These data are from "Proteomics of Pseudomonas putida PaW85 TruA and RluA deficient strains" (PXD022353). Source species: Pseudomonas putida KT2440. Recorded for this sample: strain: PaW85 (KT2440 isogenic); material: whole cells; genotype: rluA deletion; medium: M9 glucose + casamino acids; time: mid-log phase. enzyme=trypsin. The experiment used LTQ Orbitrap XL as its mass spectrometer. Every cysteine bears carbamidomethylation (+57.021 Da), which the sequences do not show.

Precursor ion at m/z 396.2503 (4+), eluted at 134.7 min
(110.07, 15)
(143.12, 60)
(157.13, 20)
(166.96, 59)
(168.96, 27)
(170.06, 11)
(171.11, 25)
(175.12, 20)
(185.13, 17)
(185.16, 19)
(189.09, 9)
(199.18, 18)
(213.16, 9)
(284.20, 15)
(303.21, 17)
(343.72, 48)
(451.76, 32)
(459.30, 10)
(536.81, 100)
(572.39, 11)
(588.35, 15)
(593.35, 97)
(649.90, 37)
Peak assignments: 175.12 is y1 +R, 343.72 is y5^2, 451.76 is y7^2 +TD, 536.81 is y9^2 +GI, 593.35 is y10^2 +L, 649.90 is y11^2 +L, 185.13 is b2 +LA, 284.20 is b3 +V, 157.13 is a2, 143.12 is int(AV-28), 171.11 is int(AV), 185.16 is int(VL-28), 213.16 is int(VL)
Putative peptide: LAVLLGITDKNLRR (0.99)
Mods: none
Molecular formula: C70H128N22O19
Monoisotopic mass: 1580.9726 Da
Intensity explained: 72%
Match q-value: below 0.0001
Protein match: Carbamoyl phosphate synthase large chain (carB, Q88DU6)
Position in protein: 502-515
Measured neutral mass: 1580.972 Da
Order not shown by the fragments: L1-A2, G6-I7, T8-D9, K10-R13